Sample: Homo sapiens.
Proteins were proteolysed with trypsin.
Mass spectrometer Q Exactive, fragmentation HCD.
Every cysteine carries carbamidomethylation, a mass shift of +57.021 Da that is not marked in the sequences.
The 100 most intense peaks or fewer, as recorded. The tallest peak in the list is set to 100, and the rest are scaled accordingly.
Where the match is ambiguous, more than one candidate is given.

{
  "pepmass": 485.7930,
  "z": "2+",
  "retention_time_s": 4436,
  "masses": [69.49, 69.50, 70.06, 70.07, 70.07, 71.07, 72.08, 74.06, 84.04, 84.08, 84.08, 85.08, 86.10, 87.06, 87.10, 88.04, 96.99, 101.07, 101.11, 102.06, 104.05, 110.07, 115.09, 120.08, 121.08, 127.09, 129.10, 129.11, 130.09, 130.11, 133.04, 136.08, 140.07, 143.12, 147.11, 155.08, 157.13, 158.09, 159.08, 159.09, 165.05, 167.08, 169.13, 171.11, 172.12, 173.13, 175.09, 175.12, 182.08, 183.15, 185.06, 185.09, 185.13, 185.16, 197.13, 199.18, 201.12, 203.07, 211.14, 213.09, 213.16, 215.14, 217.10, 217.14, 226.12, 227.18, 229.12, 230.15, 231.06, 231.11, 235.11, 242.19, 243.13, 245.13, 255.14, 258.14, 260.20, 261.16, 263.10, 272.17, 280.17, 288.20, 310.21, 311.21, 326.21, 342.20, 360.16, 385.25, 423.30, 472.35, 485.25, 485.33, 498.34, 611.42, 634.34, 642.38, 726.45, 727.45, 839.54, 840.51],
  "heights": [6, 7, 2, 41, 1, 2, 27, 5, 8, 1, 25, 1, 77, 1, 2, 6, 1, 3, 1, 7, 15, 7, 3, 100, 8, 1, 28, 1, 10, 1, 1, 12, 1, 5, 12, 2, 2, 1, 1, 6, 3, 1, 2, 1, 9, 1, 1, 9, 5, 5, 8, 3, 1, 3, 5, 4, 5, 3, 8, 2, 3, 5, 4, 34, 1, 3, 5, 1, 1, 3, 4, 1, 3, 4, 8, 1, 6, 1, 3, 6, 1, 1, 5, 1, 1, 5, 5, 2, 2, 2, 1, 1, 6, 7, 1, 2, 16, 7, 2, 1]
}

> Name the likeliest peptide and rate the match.
MIDLIIPR [confident]

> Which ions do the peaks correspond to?
Imm-L/I = 86.10, Imm-P = 70.07, a2 = 217.14, y6 = 726.45, Imm-M = 104.05, y1 = 175.12, y2-NH3 = 255.14, y5 = 611.42, y6 iso1 = 727.45, y2 = 272.17, y4 = 498.34, Imm-D = 88.04, b3 = 360.16, IDL internal = 342.20, b2 = 245.13, Imm-L/I iso1 = 87.10, y7 = 839.54, y3 = 385.25, Imm-P iso1 = 71.07, Imm-R = 129.11, y1-NH3 = 158.09

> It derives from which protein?
Delta-1-pyrroline-5-carboxylate synthase (ALDH18A1, P54886), residues 551 to 558.